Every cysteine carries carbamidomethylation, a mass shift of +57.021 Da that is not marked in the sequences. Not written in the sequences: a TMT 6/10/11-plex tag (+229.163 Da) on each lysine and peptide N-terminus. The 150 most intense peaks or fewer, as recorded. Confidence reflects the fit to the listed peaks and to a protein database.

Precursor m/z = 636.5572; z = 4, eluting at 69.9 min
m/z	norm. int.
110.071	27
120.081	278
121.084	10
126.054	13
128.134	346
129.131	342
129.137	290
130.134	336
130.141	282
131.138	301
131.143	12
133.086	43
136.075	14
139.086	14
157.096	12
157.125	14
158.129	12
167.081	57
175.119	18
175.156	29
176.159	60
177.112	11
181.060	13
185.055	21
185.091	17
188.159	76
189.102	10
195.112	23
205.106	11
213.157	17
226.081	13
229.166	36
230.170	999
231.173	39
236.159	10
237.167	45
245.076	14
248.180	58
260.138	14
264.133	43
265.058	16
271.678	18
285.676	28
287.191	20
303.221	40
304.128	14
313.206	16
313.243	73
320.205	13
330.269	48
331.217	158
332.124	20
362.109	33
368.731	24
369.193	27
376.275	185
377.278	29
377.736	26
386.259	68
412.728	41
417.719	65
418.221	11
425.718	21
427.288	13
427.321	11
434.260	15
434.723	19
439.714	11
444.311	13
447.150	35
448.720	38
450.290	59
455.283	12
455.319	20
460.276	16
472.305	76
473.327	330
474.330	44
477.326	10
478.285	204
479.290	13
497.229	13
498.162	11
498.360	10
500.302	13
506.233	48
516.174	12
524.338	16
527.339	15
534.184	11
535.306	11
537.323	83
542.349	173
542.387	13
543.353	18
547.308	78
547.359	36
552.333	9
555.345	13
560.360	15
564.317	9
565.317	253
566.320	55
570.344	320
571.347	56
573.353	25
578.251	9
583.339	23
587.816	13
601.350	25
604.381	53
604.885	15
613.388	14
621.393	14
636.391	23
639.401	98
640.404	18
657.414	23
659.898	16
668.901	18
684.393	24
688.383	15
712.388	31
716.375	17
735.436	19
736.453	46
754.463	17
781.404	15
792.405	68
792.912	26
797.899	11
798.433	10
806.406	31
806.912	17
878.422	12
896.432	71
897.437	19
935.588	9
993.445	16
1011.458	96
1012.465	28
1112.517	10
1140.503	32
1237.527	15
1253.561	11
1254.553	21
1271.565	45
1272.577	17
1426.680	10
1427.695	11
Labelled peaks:
y1 +K: 376.28
y2 +P: 473.33
y2(2+): 237.17
y4(2+) +PS(+79.97): 369.19
y5(2+) +P: 417.72
b1 +T: 331.22
b2 +F: 478.29
b3 +S: 565.32
b4 +F: 712.39
y2-18: 455.32
y3-98: 542.35
y3-98(2+): 271.68
y4-98: 639.40
y4-98(2+): 320.21
y5-98: 736.45
y5-98(2+): 368.73
y6-98(2+): 547.36
y7-98(2+): 604.38
y8-98(2+): 668.90
b2-18: 460.28
b3-18: 547.31
b5-98: 781.40
b6-98: 896.43
b7-98: 1011.46
b8-98: 1140.50
b9-98: 1254.55
b10-98(2+): 806.41
a1: 303.22
a2: 450.29
a3: 537.32
a4: 684.39
PP internal: 195.11
DE internal: 245.08
PS(+79.97) internal: 265.06
PPS(+79.97) internal: 362.11
NK-28 internal: 444.31
NK internal: 472.31
ENK-18 internal: 583.34
ENK internal: 601.35
DENK internal: 716.38
F immonium: 120.08
cleaved tag: 230.17
reporter ion: 128.13
reporter ion: 129.13
reporter ion: 129.14
reporter ion: 130.13
reporter ion: 130.14
reporter ion: 131.14
reporter ion: 131.14
F immonium iso1: 121.08
cleaved tag iso1: 231.17
y1 iso1: 377.28
y5(2+) iso1: 418.22
y2 iso1: 474.33
b2 iso1: 479.29
y3-98 iso1: 543.35
b3 iso1: 566.32
y7-98(2+) iso1: 604.89
y4-98 iso1: 640.40
b10-98(2+) iso1: 806.91
b6-98 iso1: 897.44
b7-98 iso1: 1012.47
Suggested sequence: TFSFS(+79.97)DDENKPPS(+79.97)PK, secure, 98%
Mods: phosphorylation on S5 and phosphorylation on S13 | Theoretical neutral mass: 2542.2002 Da | Mass error: -0.2 ppm | Share of listed intensity explained: 73% | Cleavages seen: 8 of 14 | Source protein: Scm-like with four MBT domains protein 1 (SFMBT1, Q9UHJ3) | Protein positions: 763-777 | Taxon: Homo sapiens | Precursor neutral mass: 2542.200 Da

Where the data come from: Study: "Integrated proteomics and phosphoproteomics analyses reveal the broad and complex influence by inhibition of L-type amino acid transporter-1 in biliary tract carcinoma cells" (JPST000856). Sample species: Homo sapiens. Experimental condition: strain: KKU-213; material: biliary tract cancer cells; extract: IMAC phosphopeptide enrichment. The enzyme used for digestion was trypsin. For these measurements the instrument was Q Exactive.